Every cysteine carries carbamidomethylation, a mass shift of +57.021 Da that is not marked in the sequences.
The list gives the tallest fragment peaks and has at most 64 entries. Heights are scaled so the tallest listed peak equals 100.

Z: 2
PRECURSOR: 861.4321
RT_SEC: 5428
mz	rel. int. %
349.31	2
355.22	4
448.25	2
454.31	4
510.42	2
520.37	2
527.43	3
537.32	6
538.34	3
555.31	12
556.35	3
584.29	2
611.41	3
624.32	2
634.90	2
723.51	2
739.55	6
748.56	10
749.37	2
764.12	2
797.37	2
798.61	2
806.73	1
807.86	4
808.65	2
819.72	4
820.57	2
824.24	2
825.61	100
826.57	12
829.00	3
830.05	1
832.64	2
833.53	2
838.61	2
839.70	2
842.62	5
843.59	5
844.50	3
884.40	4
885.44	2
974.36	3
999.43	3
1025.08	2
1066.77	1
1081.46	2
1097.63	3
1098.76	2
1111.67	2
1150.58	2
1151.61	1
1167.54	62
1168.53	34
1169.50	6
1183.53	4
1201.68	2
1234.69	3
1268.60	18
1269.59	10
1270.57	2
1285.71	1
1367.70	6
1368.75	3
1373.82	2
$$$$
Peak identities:
- 349.31: y2
- 448.25: y3
- 611.41: y4
- 797.37: y6
- 884.40: y7
- 999.43: y8
- 1167.54: y10
- 1268.60: y11
- 1367.70: y12
- 748.56: y13^2
- 355.22: b3
- 454.31: b4
- 555.31: b5
- 838.61: b8
- 1373.82: b13
- 1150.58: y10-NH3
- 537.32: b5-H2O
- 527.43: a5
- 556.35: b5 13C
- 839.70: b8 13C
- 885.44: y7 13C
- 1151.61: y10-NH3 13C
- 1168.53: y10 13C
- 1269.59: y11 13C
- 1368.75: y12 13C
Proposed sequence: LLQVTPADSGEYVCR[Methyl] 0.90
Calculated mass: 1720.8454 Da; Precursor mass error: +2.5 ppm; Explained intensity: 50%; Bond coverage: 10 of 14; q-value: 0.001; From protein: Basement membrane-specific heparan sulfate proteoglycan core protein (HSPG2, P98160); Protein positions: 2490-2504; Taxon: Homo sapiens; Precursor neutral mass: 1720.850 Da; Residues the ladder does not order: P6-A7, G10-E11, C14-R15

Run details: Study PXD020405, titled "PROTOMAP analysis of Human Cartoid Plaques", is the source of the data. In terms of species, the sample is from Homo sapiens. The study compares the proteome of ruptured (ulcerated) regions of human carotid atherosclerotic plaques with stable plaque tissue from the same specimens, using the PROTOMAP approach. Experimental condition: material: carotid atherosclerotic plaque tissue; clinical group: carotid atherosclerosis; method: SDS-PAGE in-gel tryptic digest, label-free LC-MS/MS; fraction: gel band 1. Proteins were subjected to digestion with trypsin. Fragmentation = CID. Fragment tolerance: 0.5 m/z.